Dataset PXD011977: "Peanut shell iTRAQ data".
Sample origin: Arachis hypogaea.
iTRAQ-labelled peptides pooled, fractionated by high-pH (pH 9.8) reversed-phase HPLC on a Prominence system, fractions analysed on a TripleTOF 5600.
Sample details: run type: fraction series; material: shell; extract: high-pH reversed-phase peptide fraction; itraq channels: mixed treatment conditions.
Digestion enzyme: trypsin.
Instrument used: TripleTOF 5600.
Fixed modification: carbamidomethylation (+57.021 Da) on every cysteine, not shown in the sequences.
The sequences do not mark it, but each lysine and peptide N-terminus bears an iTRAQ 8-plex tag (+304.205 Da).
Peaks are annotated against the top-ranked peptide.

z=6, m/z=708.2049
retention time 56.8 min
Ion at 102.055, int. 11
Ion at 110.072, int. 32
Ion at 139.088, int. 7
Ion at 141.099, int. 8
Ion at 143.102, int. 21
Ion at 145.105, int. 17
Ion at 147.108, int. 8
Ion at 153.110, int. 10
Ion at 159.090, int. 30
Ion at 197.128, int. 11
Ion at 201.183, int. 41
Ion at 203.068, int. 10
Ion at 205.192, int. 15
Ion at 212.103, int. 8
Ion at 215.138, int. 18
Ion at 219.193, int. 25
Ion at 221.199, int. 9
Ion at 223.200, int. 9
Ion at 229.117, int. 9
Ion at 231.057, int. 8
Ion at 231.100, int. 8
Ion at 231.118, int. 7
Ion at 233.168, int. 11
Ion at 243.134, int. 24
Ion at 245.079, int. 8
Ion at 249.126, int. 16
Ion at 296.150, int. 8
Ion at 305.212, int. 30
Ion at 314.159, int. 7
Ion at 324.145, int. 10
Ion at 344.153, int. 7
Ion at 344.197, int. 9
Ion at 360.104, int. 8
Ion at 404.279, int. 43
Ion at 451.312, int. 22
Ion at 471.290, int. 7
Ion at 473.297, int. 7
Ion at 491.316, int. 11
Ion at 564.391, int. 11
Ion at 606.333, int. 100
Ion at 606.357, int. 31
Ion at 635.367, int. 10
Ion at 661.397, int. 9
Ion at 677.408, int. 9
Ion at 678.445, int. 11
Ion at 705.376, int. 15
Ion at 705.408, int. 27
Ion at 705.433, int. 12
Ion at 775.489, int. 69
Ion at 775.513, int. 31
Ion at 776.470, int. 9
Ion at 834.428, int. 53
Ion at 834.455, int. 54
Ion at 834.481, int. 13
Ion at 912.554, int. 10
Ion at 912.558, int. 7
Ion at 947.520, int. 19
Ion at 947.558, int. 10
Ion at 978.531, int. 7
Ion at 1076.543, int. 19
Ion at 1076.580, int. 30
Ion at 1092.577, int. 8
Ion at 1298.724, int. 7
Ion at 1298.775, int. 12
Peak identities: 102.06 (imm(E)) | 110.07 (imm(H)) | 159.09 (imm(W)) | 197.13 (internal LT-18) | 212.10 (internal PN) | 215.14 (internal LT) | 229.12 (internal VE) | 243.13 (internal EL) | 245.08 (internal DE) | 296.15 (internal WH-28) | 305.21 (cleaved tag) | 324.15 (internal WH) | 360.10 (internal DDE) | 404.28 (b(1)) | 451.31 (y(1)) | 473.30 (b(2)-18) | 491.32 (b(2)) | 606.33 (b(3)) | 606.36 (y(7)^2) | 635.37 (internal SDK) | 677.41 (a(4)) | 678.45 (y(3)) | 705.38 (p-17^6) | 705.41 (b(4)) | 775.49 (y(4)) | 834.46 (b(5)) | 912.56 (y(5)) | 947.52 (b(6)) | 1076.58 (b(7)) | 1092.58 (b(14)-17^2) | 1298.78 (y(8))
Best candidate: VSDVELEFLTESDKIDDEAAMSLWHPNLK
Match confidence: 0.90
Mods: only the fixed ones; Theoretical neutral mass: 4243.2127 Da; Precursor error: -6.3 ppm; Share of listed intensity explained: 61%; Backbone bonds with an ion: 13 of 28; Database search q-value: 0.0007; Protein match: fructokinase (Ahy_B08g094306, A0A444Y8R8); Residues: 205-233; Measured neutral mass: 4243.186 Da; Order taken from the database: F8-M21, L23-W24, N27-L28